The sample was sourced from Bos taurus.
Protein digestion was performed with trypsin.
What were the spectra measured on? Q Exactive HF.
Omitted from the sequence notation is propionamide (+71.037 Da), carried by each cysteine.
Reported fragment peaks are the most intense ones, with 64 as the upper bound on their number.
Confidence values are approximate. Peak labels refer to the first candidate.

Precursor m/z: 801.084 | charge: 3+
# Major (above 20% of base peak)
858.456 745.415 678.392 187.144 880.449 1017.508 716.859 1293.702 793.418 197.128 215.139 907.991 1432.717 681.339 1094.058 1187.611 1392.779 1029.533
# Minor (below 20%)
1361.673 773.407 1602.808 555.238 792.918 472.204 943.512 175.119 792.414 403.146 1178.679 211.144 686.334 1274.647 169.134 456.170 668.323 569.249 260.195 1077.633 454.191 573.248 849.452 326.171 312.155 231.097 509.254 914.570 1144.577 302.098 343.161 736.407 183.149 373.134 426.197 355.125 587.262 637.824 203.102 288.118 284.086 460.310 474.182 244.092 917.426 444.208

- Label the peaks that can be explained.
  [(175.119, "y1"), (678.392, "y6"), (793.418, "y7"), (880.449, "y8"), (1017.508, "y9"), (509.254, "y9^2"), (1187.611, "y11"), (1274.647, "y12"), (637.824, "y12^2"), (1361.673, "y13"), (681.339, "y13^2"), (1432.717, "y14"), (716.859, "y14^2"), (773.407, "y15^2"), (1602.808, "y16"), (858.456, "y17^2"), (907.991, "y18^2"), (943.512, "y19^2"), (1029.533, "y21^2"), (1094.058, "y22^2"), (1144.577, "y23^2"), (215.139, "b2"), (587.262, "b6"), (686.334, "b7"), (792.918, "y16-18^2"), (849.452, "y17-18^2"), (197.128, "b2-18"), (326.171, "b3-18"), (569.249, "b6-18"), (668.323, "b7-18"), (187.144, "a2"), (203.102, "int. TE-28"), (231.097, "int. TE"), (244.092, "int. GDA"), (284.086, "int. EGD-18"), (288.118, "int. TEG"), (302.098, "int. EGD"), (343.161, "int. GDAV"), (373.134, "int. EGDA"), (403.146, "int. TEGD")]

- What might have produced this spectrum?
  ITEGDAVIGIASSGLHSN(deam)GFSLVR, probability 0.99